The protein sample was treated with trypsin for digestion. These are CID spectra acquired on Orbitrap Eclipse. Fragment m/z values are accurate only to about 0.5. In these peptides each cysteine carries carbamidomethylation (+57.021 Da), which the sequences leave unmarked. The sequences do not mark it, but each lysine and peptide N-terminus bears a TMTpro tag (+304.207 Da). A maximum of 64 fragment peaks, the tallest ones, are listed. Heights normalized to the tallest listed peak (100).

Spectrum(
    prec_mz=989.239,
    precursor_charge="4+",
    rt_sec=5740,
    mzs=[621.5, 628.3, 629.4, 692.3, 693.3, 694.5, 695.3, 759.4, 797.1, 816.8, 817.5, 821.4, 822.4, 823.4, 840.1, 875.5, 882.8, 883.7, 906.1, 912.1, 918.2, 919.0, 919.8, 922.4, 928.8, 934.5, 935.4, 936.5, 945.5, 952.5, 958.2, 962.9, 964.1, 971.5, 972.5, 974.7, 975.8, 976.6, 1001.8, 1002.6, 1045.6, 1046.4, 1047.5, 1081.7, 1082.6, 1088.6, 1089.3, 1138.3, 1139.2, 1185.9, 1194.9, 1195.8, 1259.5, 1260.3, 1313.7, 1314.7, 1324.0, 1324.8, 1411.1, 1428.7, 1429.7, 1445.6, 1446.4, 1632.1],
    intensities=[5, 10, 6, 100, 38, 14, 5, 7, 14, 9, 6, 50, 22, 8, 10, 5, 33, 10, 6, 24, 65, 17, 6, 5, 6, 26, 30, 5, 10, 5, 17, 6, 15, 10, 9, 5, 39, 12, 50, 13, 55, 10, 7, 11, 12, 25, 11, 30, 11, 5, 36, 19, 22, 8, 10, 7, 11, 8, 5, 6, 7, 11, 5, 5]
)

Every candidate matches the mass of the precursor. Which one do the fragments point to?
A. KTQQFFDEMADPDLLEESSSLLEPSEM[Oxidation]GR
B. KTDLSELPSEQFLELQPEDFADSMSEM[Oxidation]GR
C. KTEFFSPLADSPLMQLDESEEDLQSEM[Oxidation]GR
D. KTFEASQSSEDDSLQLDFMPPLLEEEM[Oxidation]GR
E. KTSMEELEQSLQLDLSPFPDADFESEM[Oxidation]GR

Answer: A
Matched fragment ions of the b and y series: 19 for A, 3 for B, 1 for C, 2 for D and 3 for E.

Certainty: very strong, 99%
Fragment annotation:
b5^2+	621.5
y6	692.3
y6 isotope	693.3
y7	821.4
y7 isotope	822.4
b9^2+	882.8
b10^2+	918.2
y8	934.5
y17-18^2+	945.5
b11^2+	975.8
b13^2+	1081.7
b14^2+	1138.3
b15-18^2+	1185.9
b15^2+	1194.9
b16^2+	1259.5
b17^2+	1324.0
b19^2+	1411.1
b23^2+	1632.1